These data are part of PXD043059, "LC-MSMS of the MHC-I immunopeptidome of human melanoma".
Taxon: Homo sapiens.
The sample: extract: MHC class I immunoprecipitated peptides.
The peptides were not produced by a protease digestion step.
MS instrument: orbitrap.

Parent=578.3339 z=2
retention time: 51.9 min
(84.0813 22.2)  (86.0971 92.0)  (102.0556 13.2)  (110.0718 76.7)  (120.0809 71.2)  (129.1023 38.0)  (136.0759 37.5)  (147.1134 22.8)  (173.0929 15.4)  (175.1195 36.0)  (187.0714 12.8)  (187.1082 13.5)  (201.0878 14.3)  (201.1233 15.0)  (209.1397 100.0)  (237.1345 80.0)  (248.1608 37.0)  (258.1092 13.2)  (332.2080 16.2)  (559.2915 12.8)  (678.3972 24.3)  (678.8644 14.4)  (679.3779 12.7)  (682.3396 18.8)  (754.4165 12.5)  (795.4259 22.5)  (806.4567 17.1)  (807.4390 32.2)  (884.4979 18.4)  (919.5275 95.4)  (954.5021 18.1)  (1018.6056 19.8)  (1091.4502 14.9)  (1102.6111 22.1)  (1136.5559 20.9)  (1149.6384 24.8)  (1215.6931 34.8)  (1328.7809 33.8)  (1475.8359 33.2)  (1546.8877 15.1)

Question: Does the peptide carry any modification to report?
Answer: No modification to report.

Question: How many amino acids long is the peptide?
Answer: Residues: 10.

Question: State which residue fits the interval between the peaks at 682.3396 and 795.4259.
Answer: The two peaks differ by 113.0863; this matches leucine or isoleucine (L/I), residue mass 113.0841.

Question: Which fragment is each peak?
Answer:
147.11 → y1 +K
248.16 → y2 +T
806.46 → y7
919.53 → y8 +I
1018.61 → y9 +V
237.13 → b2 +HV
682.34 → b6
795.43 → b7 +L
129.10 → y1-18
332.21 → b3-18
209.14 → a2
201.12 → int. SL
84.08 → imm K-17
86.10 → imm L/I
110.07 → imm H

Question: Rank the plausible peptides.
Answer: HVIMNSLITK - almost certain

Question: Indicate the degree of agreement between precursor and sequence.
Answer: We calculate m/z 578.3314, so the error is +4.4 ppm.

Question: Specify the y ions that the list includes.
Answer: y1, y2, y7, y8 and y9.

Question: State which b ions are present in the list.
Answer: b2, b6 and b7.

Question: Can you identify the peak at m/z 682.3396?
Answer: The peak at m/z 682.3396 is assigned to b6, which represents the first 6 residues (HVIMNS), charge 1+.